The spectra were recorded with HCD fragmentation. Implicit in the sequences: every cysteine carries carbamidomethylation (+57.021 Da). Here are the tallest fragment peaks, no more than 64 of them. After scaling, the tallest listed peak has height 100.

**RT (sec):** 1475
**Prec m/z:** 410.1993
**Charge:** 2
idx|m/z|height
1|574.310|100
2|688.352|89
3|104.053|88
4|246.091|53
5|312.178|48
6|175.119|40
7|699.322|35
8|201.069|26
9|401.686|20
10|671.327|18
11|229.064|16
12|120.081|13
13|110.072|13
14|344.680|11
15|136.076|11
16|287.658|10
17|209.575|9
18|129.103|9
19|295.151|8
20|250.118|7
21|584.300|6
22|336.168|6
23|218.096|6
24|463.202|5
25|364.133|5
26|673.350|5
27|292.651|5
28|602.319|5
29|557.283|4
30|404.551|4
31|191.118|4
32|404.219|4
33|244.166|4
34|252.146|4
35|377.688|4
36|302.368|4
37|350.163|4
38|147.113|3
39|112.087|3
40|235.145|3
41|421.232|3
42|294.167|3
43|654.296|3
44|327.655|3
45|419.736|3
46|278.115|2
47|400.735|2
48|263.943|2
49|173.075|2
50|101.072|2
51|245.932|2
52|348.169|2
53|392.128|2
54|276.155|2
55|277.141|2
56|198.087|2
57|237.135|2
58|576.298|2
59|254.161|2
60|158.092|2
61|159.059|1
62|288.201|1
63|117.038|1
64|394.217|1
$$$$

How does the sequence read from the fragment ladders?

For precursor m/z 410.1993 and charge 2+: neutral mass 818.384 Da.

For the y series, read from the C-terminus and start from water plus a proton (19.018):
y1 175.119: +156.101 = R
y2 312.178: +137.059 = H
y4 574.310: +262.132 = a gap that fits V + Y (order open)
y5 688.352: +114.042 = N
What is left from the last y ion to MH+: 131.04 = M

Together the steps give MN(262.132 Da)HR, with each open stretch written as its mass.

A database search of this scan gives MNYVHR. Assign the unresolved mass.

262.132 Da is YV, whose residues add up to 262.132.
Whole peptide: calculated 818.386 Da, measured 818.384.

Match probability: 85%
Assignments: 175.12 y1 +R, 312.18 y2 +H, 574.31 y4 +YV, 287.66 y4++, 688.35 y5 +N, 344.68 y5++, 246.09 b2 +MN, 158.09 y1-NH3, 294.17 y2-H2O, 295.15 y2-NH3, 394.22 y3-NH3, 557.28 y4-NH3, 671.33 y5-NH3, 336.17 y5-NH3++, 229.06 b2-NH3, 392.13 b3-NH3, 218.10 a2, 401.69 prec-NH3++, 237.14 internal VH, 250.12 internal NY-CO, 278.12 internal NY, 104.05 immonium M, 110.07 immonium H, 112.09 immonium R-NH3, 136.08 immonium Y